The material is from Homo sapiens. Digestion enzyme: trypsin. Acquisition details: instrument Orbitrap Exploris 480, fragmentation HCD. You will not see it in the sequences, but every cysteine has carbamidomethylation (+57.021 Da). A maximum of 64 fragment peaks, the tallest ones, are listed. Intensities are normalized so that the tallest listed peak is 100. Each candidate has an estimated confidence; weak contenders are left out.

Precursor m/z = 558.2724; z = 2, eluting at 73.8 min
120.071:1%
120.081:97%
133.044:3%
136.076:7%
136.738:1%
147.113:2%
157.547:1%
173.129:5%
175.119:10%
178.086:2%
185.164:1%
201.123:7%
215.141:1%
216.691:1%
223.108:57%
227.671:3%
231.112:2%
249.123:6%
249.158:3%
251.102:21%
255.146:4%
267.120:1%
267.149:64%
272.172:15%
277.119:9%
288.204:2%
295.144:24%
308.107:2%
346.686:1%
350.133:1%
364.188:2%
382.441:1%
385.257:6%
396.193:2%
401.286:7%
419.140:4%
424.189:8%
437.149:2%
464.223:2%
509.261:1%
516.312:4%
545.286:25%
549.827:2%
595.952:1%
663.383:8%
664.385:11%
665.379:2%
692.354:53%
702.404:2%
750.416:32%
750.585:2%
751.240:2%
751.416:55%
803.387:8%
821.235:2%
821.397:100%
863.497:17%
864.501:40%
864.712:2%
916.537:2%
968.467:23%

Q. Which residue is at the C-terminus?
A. Arginine [R].

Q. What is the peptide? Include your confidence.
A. FFEFCIPR - very high, 99%

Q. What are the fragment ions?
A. immonium F (120.081), immonium C(cam) (133.044), y1 (175.119), internal FE-CO (249.123), y2-NH3 (255.146), a2 (267.149), y2 (272.172), internal FE (277.119), b2 (295.144), internal FC (308.107), y3 (385.257), a3 (396.193), internal EFC-H2O (419.140), b3 (424.189), internal EFC (437.149), y4 (545.286), y5 (692.354), y6-H2O (803.387), y6 (821.397), y7 (968.467)

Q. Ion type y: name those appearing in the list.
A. y1, y2, y3, y4, y5, y6 and y7.

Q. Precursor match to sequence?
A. The calculated m/z equals 558.2708; accordingly, the error equals +2.9 ppm.

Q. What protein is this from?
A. Thromboxane-A synthase (TBXAS1, P24557), residues 216 to 223.